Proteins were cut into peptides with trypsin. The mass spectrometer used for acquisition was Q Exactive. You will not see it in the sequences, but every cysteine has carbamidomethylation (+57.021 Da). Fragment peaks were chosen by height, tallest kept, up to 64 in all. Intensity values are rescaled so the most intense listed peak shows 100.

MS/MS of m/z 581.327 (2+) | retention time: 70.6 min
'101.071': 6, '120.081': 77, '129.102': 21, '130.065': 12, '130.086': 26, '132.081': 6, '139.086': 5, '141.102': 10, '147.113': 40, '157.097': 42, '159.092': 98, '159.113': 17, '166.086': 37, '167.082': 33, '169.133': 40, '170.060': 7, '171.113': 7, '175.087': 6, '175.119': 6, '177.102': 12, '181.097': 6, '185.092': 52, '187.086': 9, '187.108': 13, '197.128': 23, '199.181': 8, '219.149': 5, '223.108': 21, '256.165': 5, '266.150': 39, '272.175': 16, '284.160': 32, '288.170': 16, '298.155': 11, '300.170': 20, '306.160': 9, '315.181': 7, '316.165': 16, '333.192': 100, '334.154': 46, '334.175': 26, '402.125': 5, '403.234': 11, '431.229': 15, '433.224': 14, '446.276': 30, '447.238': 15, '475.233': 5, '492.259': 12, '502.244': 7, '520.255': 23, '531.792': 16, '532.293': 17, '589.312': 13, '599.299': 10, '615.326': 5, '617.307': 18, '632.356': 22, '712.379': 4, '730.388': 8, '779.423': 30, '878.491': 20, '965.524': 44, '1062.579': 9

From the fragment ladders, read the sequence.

Precursor: m/z 581.327; charge: 2+; neutral mass: 1160.639 Da.

y-ion series, C-terminus onward, starting at 19.018 (water plus a proton):
y1 147.113: +128.095 = K
y2 333.192: +186.079 = W
y3 446.276: +113.084 = L/I
y4 632.356: +186.080 = W
y5 779.423: +147.067 = F
y6 878.491: +99.068 = V
y7 965.524: +87.033 = S
y8 1062.579: +97.055 = P
Last y ion to whole peptide (MH+): 99.07 = V

Beginning at a proton (1.007), read the b ions from the N-terminus:
b2 197.128: +196.121 = tentatively P + V, order unknown
b3 284.160: +87.032 = S

It matches VPSVFWIWK, which is 1160.638 Da by calculation. The ladders do not distinguish L from I.

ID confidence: very high
Peak labels: 147.113 = y1 | 333.192 = y2 | 446.276 = y3 | 632.356 = y4 | 779.423 = y5 | 878.491 = y6 | 965.524 = y7 | 1062.579 = y8 | 531.792 = y8^2 | 197.128 = b2 | 284.160 = b3 | 129.102 = y1-18 | 130.086 = y1-17 | 315.181 = y2-18 | 316.165 = y2-17 | 615.326 = y4-17 | 266.150 = b3-18 | 169.133 = a2 | 256.165 = a3 | 157.097 = PS-28 internal | 159.113 = SV-28 internal | 167.082 = PS-18 internal | 185.092 = PS internal | 187.108 = SV internal | 272.175 = WI-28 internal | 300.170 = WI internal | 306.160 = FW-28 internal | 334.154 = FW internal | 334.175 = SVF internal | 431.229 = PSVF internal | 433.224 = VFW internal | 447.238 = FWI internal | 520.255 = SVFW internal | 617.307 = PSVFW internal | 730.388 = PSVFWI internal | 120.081 = F immonium | 159.092 = W immonium | 532.293 = y8^2 iso1